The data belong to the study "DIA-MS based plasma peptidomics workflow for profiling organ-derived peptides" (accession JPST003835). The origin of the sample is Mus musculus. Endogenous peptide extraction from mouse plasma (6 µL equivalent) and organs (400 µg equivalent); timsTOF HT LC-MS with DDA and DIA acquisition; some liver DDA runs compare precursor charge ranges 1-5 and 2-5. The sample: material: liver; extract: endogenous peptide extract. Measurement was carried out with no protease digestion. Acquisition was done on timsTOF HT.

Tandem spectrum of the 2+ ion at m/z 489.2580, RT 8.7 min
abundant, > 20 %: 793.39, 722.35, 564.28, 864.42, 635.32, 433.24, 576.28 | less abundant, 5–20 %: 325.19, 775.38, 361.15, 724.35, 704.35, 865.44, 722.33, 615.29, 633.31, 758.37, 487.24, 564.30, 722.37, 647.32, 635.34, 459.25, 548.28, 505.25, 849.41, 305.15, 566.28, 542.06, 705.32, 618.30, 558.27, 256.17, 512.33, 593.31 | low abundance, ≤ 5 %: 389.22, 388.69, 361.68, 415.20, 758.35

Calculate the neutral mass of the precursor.
976.501 Da; that is (m/z − 1.00728) times 2.

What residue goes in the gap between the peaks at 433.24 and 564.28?
That is a gap of 131.04, so it matches methionine (M) (residue mass 131.04).

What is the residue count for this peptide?
A total of 10 residues.

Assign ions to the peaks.
256.17 = b3, 305.15 = y3, 325.19 = b4-H2O, 361.68 = y7^2+, 388.69 = y8-NH3^2+, 433.24 = y4, 564.28 = y5, 618.30 = y6-NH3, 635.32 = y6, 704.35 = y7-H2O, 705.32 = y7-NH3, 722.35 = y7, 775.38 = y8-H2O, 793.39 = y8, 864.42 = y9

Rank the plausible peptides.
1. LAASAMKSQA (confidence 99%)

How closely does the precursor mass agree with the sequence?
Using the theoretical m/z of 489.2579, one obtains an error of +0.3 ppm.